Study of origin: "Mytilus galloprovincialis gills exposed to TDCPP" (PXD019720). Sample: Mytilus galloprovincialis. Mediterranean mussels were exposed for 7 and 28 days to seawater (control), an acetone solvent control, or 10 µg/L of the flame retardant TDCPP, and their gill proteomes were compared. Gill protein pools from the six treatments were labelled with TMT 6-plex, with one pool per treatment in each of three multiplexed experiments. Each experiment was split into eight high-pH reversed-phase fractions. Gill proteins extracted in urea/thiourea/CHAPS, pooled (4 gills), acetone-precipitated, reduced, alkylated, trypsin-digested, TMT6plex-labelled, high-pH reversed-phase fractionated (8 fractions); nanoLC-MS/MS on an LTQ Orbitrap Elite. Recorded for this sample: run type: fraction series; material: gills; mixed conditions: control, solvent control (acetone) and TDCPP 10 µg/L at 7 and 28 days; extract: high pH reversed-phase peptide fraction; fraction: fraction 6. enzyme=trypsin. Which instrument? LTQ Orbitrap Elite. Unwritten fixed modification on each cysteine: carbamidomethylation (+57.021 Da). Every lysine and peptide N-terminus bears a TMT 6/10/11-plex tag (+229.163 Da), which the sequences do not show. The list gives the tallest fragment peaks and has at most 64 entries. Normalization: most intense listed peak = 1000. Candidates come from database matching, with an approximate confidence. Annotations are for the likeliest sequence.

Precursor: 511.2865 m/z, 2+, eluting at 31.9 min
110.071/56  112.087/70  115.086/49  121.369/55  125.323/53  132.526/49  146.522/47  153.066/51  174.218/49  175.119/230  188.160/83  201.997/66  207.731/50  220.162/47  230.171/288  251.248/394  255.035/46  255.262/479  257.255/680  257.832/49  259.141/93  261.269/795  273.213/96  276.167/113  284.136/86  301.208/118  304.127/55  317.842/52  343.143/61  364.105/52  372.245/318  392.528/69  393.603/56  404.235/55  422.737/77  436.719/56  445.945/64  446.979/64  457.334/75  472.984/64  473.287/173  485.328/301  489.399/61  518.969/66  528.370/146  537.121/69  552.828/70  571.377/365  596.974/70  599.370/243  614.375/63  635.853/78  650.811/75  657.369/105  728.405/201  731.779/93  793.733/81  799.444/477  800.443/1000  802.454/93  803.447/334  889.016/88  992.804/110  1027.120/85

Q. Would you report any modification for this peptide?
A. Yes. Modification(s): oxidation on M5.

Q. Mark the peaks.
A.
175.119	y1
276.167	y2
301.208	b1
372.245	b2
485.328	b3
599.370	b4
259.141	y2-NH3
657.369	y6-CH4SO
273.213	a1
457.334	a3
571.377	a4
112.087	imm. R-NH3
230.171	cleaved tag

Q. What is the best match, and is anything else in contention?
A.
* AAINM[+15.9949]TR | 98%

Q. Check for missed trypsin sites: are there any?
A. No.

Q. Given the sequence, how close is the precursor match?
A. m/z (calc) = 511.2867; error = -0.4 ppm.

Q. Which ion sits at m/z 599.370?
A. The annotation at m/z 599.370 is b4, which stands for the first 4 residues (AAIN), charge 1+.

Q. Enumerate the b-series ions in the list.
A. b1, b2, b3 and b4.